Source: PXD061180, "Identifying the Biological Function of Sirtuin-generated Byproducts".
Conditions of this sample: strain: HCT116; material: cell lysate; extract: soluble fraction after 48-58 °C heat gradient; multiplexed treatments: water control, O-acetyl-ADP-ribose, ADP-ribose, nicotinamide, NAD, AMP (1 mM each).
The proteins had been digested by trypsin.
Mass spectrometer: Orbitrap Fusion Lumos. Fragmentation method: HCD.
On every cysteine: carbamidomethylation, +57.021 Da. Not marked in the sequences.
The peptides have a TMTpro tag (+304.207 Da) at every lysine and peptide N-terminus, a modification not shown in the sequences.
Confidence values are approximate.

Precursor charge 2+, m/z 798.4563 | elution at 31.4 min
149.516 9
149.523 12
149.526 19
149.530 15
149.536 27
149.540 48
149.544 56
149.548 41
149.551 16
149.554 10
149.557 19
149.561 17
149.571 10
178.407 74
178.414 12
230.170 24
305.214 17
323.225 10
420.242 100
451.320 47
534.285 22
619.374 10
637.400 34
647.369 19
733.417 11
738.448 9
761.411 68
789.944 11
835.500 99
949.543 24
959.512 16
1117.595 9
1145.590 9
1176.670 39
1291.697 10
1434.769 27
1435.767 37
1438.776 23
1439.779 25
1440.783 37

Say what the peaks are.
305.214  tag ion
420.242  b1
451.320  y1
534.285  b2
619.374  a3
637.400  y2
647.369  b3
733.417  a4
738.448  y3
761.411  b4
789.944  prec-NH3 2+
835.500  y4
949.543  y5
959.512  b6
1117.595  a7
1145.590  b7
1176.670  y7

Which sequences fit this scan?
#1 N(+0.98)NLNPTWK | firm

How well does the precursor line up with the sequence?
The mass error is +1.0 ppm, as the calculated m/z is 798.4555.